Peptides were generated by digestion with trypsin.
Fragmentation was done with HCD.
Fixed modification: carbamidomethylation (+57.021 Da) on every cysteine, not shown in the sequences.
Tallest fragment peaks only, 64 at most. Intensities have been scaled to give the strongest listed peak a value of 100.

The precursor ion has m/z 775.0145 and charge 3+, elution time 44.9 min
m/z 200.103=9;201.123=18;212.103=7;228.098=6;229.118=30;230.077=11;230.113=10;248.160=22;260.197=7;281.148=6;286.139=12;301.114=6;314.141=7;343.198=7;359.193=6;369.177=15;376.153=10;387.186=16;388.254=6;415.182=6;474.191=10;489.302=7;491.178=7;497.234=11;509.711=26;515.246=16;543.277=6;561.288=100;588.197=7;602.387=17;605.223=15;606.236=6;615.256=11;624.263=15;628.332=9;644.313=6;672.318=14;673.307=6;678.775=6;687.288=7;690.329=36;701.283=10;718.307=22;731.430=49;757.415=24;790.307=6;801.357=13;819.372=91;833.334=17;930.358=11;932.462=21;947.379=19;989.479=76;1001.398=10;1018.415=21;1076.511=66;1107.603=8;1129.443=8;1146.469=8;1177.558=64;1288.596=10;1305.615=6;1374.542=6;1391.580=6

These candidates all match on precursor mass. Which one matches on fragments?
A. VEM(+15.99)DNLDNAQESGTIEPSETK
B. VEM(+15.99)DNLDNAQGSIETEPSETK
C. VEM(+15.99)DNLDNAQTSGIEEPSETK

C fits best.

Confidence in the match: confident
Fragment matches:
y2 +TK 248.160
y5 +PSE 561.288
y5^2 281.148
y6 +E 690.329
y7 +E 819.372
y8 +I 932.462
y9 +G 989.479
y10 +S 1076.511
y11 +T 1177.558
y12 +Q 1305.615
b2 +VE 229.118
b3 +M(+15.99) 376.153
b4 +D 491.178
b5 +N 605.223
b6 +L 718.307
b7 +D 833.334
b8 +N 947.379
b9 +A 1018.415
b10 +Q 1146.469
b13 +TSG 1391.580
y3-H2O 359.193
y5-H2O 543.277
y6-H2O 672.318
y6-NH3 673.307
y7-H2O 801.357
y12-NH3 1288.596
y12-H2O^2 644.313
b5-NH3 588.197
b6-NH3 701.283
b8-NH3 930.358
b10-NH3 1129.443
b13-NH3 1374.542
a2 201.123
int AQ 200.103
int QT-H2O 212.103
int DN 230.077
int QT 230.113
int DNA 301.114
int SGIE 387.186
int PSET 415.182